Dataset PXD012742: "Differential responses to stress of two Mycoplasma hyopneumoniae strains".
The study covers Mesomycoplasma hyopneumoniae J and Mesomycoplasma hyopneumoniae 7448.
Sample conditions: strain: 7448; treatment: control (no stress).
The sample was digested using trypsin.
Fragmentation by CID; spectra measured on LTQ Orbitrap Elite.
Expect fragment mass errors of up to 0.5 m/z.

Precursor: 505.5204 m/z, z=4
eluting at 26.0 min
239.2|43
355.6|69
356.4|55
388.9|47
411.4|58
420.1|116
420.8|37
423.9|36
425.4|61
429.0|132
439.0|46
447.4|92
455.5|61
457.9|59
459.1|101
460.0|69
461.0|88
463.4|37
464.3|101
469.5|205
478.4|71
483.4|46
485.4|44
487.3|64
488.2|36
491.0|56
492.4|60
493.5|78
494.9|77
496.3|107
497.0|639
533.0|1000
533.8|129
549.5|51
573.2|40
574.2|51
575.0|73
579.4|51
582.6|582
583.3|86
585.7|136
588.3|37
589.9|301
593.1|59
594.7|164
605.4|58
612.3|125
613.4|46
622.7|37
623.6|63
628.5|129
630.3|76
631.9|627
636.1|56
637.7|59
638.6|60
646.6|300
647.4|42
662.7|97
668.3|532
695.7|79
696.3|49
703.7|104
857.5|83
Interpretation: QKDELNQVFAQINDKTK
Est. probability: 99%
Modifications: none | Calculated mass: 2018.0433 Da | Mass error: +4.6 ppm | Explained intensity: 31% | Bond coverage: 6 of 16 | Source protein: Chaperone protein DnaJ (dnaJ, Q4AAR3) | Taxon: Mesomycoplasma hyopneumoniae | Observed mass: 2018.052 Da | Order not shown by the fragments: Q1-L5, A10-I12, N13-K17
Identified fragments:
b2-H2O	239.2
b7(2+)	429.0
y8(2+)	459.1
b8-H2O(2+) or y12(3+)	469.5
y9(2+)	533.0
y10(2+)	582.6
y5	605.4
y11(2+)	646.6
y12(2+)	703.7